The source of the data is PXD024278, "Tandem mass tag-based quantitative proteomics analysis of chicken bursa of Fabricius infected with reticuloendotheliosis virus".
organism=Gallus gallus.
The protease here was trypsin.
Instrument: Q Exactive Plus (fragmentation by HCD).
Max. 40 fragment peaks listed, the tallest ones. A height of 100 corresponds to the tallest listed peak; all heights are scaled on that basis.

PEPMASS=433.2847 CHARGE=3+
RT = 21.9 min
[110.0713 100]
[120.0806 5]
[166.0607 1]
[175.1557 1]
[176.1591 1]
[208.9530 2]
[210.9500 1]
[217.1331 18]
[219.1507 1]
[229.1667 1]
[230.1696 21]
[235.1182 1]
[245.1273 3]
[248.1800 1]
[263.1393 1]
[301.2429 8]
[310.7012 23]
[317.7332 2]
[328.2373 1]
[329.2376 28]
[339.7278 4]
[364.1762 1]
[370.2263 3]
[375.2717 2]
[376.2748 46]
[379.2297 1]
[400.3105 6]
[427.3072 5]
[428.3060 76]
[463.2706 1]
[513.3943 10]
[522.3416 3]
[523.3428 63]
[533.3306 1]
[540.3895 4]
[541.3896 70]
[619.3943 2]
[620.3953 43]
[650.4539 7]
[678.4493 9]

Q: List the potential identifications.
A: (+229.16)-VVIHPFK(+229.16), very high, 99%

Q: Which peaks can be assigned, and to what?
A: 110.0713 is immonium H, 120.0806 is immonium F, 217.1331 is internal-PF-CO, 230.1696 is tag ion, 235.1182 is internal-HP, 245.1273 is internal-PF, 301.2429 is a1, 310.7012 is y3++, 329.2376 is b1, 339.7278 is b4++, 376.2748 is y1, 379.2297 is y4++, 400.3105 is a2, 428.3060 is b2, 513.3943 is a3, 523.3428 is y2, 541.3896 is b3, 620.3953 is y3, 650.4539 is a4, 678.4493 is b4